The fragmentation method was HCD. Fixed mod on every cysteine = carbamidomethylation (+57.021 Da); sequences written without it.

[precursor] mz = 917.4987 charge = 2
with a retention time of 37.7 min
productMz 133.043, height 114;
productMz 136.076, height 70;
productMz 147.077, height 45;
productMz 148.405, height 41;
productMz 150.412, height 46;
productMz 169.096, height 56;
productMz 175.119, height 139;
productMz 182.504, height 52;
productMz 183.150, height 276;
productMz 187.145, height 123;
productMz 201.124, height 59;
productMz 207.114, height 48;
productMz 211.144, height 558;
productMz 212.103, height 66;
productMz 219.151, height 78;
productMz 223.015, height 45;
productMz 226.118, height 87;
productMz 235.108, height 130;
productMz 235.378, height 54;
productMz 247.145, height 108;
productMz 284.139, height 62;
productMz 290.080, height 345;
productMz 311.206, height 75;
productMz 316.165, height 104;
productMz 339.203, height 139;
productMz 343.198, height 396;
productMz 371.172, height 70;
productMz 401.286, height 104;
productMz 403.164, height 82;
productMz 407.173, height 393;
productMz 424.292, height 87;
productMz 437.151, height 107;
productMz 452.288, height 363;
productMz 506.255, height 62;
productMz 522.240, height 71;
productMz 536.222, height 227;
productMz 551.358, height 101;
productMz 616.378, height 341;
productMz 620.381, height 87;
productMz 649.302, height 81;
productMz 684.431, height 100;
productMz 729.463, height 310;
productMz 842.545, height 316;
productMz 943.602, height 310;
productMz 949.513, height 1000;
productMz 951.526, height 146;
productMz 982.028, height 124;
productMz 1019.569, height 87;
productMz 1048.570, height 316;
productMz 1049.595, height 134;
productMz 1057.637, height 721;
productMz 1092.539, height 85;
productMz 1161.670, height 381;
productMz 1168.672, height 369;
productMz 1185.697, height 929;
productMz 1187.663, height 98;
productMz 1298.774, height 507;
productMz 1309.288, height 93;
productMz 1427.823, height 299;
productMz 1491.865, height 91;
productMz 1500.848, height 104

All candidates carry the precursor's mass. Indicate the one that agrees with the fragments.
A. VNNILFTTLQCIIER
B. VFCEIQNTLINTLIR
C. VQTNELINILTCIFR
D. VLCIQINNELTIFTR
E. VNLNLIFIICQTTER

Candidate B: VFCEIQNTLINTLIR. Matched fragment ions of the b and y series: 1 for A, 14 for B, 1 for C, 1 for D and 2 for E.

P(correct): 0.99
Peak identities: y1 +R at 175.119 | y3 +LI at 401.286 | y5 +NT at 616.378 | y6 +I at 729.463 | y7 +L at 842.545 | y8 +T at 943.602 | y9 +N at 1057.637 | y10 +Q at 1185.697 | y11 +I at 1298.774 | y12 +E at 1427.823 | b2 +VF at 247.145 | b3 +C at 407.173 | b4 +E at 536.222 | b5 +I at 649.302 | y10-NH3 at 1168.672 | a2 at 219.151 | internal-CE at 290.080 | internal-CEI at 403.164 | internal-FCE at 437.151 | immonium C(cam) at 133.043